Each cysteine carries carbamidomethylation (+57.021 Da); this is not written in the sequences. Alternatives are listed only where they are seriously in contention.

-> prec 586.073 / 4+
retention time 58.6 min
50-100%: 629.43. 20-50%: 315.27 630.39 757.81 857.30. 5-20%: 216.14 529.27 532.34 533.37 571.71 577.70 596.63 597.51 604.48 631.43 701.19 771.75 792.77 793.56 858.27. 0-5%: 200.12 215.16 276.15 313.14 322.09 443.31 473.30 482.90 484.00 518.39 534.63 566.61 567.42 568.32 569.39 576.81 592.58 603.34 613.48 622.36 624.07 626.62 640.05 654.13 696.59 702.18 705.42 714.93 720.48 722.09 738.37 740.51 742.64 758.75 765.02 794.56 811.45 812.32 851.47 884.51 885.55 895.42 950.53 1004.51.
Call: FMRPVIEAGHVYLAQPPLFR
Assignment confidence: highly likely, 90%
Modified residues: none
Theoretical neutral mass: 2340.2565 Da
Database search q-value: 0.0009
Stretches of unproven order: F1-L13, P16-R20
Marked peaks: 629.43 = y5, 315.27 = y5(2+), 757.81 = b13(2+), 792.77 = b14(2+), 857.30 = b15(2+), 740.51 = y6-17, 532.34 = y4 or b4, 630.39 = y5 13C

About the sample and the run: The sample was taken from Cutibacterium granulosum DSM 20700. The peptides result from digestion with trypsin. Fragmentation: CID; instrument: Orbitrap Fusion Lumos. Fragment m/z values are accurate only to about 0.5.